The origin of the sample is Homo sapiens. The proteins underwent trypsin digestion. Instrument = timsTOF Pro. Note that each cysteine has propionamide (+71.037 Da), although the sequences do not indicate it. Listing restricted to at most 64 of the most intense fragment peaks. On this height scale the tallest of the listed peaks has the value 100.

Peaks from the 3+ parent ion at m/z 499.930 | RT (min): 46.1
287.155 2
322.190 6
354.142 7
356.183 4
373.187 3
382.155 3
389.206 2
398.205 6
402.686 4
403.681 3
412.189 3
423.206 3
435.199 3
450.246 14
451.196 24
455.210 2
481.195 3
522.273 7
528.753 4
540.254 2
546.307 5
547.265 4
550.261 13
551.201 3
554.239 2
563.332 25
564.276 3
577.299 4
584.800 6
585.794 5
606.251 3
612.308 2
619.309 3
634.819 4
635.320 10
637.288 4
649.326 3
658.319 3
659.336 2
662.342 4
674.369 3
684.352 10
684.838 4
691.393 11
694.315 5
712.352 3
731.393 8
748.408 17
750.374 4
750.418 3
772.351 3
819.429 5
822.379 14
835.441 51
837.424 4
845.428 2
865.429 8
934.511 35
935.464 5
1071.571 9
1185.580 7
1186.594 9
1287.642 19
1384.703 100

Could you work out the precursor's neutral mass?
1496.768 Da, the result of (m/z minus 1.00728) times 3.

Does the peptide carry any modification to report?
Modifications to report: none.

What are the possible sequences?
1) LPTDHVSGQLQFR | 99%

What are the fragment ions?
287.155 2 unassigned
322.190 6 y2+
354.142 7 int. TDH
356.183 4 unassigned
373.187 3 unassigned
382.155 3 unassigned
389.206 2 unassigned
398.205 6 unassigned
402.686 4 unassigned
403.681 3 unassigned
412.189 3 unassigned
423.206 3 unassigned
435.199 3 unassigned
450.246 14 y3+
451.196 24 int. PTDH
455.210 2 unassigned
481.195 3 unassigned
522.273 7 unassigned
528.753 4 unassigned
540.254 2 unassigned
546.307 5 y4-NH3+
547.265 4 unassigned
550.261 13 int. PTDHV
551.201 3 unassigned
554.239 2 unassigned
563.332 25 y4+
564.276 3 b5+
577.299 4 unassigned
584.800 6 y10-H2O++
585.794 5 unassigned
606.251 3 unassigned
612.308 2 unassigned
619.309 3 unassigned
634.819 4 unassigned
635.320 10 y11-H2O++
637.288 4 unassigned
649.326 3 unassigned
658.319 3 unassigned
659.336 2 unassigned
662.342 4 b12++
674.369 3 y5-NH3+
684.352 10 unassigned
684.838 4 unassigned
691.393 11 y5+
694.315 5 unassigned
712.352 3 unassigned
731.393 8 y6-NH3+
748.408 17 y6+
750.374 4 b7+
750.418 3 unassigned
772.351 3 unassigned
819.429 5 unassigned
822.379 14 unassigned
835.441 51 y7+
837.424 4 unassigned
845.428 2 unassigned
865.429 8 unassigned
934.511 35 y8+
935.464 5 b9+
1071.571 9 y9+
1185.580 7 unassigned
1186.594 9 y10+
1287.642 19 y11+
1384.703 100 y12+

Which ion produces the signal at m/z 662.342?
The peak at m/z 662.342 is b12++: the first 12 residues (LPTDHVSGQLQF), charge 2+.

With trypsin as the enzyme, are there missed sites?
It has none.

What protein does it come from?
E3 ubiquitin-protein ligase HECW1 (HECW1, Q76N89), residues 327 to 339.